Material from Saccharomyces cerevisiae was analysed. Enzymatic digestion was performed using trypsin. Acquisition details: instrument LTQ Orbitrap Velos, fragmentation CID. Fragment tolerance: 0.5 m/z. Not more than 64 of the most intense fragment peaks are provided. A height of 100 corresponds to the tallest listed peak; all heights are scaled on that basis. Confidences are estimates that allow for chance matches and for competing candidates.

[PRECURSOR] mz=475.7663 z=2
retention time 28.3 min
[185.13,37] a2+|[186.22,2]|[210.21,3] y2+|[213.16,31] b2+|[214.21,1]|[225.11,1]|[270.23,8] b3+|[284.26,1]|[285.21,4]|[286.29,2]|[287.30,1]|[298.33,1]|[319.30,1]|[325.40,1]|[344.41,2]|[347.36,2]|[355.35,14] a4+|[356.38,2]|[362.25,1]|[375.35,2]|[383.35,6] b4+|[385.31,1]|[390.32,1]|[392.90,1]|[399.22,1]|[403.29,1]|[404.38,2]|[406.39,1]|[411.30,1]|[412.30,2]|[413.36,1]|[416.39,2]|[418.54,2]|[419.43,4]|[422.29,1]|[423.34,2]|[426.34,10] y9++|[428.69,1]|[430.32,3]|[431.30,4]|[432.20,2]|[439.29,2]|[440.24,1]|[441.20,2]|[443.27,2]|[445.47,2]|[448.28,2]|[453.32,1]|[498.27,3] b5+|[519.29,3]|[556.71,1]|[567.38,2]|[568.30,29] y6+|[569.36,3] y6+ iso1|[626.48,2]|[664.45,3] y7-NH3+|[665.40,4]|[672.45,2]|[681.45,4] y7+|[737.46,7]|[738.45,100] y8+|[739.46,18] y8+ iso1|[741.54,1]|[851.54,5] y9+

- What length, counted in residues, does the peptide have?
  Residue count: 10.

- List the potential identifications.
    VLGIDGGEGK[Label:13C(6)] | 0.99

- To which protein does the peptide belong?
  Alcohol dehydrogenase 1 (ADH1, P00330), residues 198 to 207.

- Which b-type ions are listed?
  b2, b3, b4 and b5.